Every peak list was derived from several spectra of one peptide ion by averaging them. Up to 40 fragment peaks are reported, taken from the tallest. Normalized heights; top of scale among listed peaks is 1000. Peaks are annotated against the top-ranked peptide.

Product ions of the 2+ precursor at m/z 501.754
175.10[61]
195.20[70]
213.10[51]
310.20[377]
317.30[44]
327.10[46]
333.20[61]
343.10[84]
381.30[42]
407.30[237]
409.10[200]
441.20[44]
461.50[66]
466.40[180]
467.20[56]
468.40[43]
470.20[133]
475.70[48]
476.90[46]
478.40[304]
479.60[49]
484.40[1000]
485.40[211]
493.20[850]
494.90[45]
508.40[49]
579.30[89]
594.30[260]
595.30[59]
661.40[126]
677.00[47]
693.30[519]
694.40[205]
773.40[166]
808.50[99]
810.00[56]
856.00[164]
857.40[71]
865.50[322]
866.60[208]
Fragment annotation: {"195.20": "b2", "310.20": "y2 or b3", "381.30": "a4", "409.10": "b4 or y3", "466.40": "b5", "467.20": "b5 isotope", "493.20": "precursor-H2O 2+", "594.30": "y5 or b6", "693.30": "y6 or b7", "808.50": "y7", "865.50": "y8", "866.60": "y8 isotope"}
Best candidate: HGDVGQVYK
Confidence: almost certain
Mods: none
Formula: C44H67N13O14
Calculated monoisotopic mass: 1001.4930 Da
Intensity explained: 47%
Backbone bonds with an ion: 3 of 8
Protein's organism: Schizosaccharomyces pombe
Order not shown by the fragments: D3-G5, Q6-K9

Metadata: organism=Schizosaccharomyces pombe. Note that fragmentation was by CID. Low-resolution MS/MS; allow 0.5 m/z on fragment masses.